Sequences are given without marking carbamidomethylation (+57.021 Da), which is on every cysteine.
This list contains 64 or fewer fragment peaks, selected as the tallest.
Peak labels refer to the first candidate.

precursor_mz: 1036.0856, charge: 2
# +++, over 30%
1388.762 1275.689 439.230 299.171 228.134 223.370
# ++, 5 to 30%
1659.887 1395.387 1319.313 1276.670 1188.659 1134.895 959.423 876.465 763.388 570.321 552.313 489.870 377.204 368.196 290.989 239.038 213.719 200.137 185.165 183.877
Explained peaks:
y3 377.204
y7 763.388
y8 876.465
y11 1188.659
y12 1275.689
y13 1388.762
y16 1659.887
b2 228.134
b3 299.171
b6 570.321
b6-H2O 552.313
a2 200.137
Best candidate: NLALSAIISVNVLSAEVTEK
Confidence: very high, 99%
Modified residues: none
Molecular formula: C91H159N23O31
Calculated mass: 2070.1572 Da
Mass error: -0.3 ppm
Bonds covered: 10 of 19
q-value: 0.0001
Species: Nitrososphaera viennensis
Precursor neutral mass: 2070.157 Da
Residues whose order the peaks leave open: N1-L2, S5-A6, V10-V12, S14-V17, T18-K20

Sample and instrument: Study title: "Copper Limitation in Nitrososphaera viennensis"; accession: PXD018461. The sample was taken from Nitrososphaera viennensis EN76. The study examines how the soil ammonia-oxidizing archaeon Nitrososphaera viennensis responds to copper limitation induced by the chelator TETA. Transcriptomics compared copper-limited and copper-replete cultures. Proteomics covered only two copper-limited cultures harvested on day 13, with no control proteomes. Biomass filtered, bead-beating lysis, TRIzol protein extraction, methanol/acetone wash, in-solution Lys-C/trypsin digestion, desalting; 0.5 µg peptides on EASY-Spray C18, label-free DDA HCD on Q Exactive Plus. The sample: strain: EN76; material: cells; treatment: copper limitation (TETA chelator); time: 13 days; extract: TRIzol protein extract. Cleaved with trypsin. Note that the instrument was Q Exactive Plus. Where isotope peaks gave a fragment's charge, it was converted to its singly charged m/z.